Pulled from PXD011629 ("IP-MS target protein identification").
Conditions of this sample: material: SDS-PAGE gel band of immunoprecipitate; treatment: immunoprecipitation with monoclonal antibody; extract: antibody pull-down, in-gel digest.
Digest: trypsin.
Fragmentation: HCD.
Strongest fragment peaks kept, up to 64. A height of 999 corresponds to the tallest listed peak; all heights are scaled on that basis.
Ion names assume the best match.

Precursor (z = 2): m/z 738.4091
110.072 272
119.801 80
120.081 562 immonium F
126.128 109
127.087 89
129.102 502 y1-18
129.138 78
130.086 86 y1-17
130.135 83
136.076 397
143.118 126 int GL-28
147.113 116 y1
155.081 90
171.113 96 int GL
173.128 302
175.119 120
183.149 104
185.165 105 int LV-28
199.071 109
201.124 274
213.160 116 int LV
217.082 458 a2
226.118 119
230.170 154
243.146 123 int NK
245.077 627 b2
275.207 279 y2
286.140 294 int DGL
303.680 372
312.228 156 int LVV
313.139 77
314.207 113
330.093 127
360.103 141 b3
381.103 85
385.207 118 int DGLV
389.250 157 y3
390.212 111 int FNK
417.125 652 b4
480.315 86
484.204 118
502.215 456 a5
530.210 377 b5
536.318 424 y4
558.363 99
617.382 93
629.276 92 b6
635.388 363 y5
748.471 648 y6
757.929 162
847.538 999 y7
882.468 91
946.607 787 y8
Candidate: DEDGLVVLVFNKK 99%
Modifications: none | Chemical formula: C67H110N16O21 | Calculated mass: 1474.8031 Da | Precursor mass error: +0.3 ppm | Bonds covered: 11 of 12 | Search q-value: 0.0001 | Source protein: Nucleoporin p54 (NUP54, Q7Z3B4) | Residues: 186-198 | Organism: Homo sapiens | Precursor neutral mass: 1474.804 Da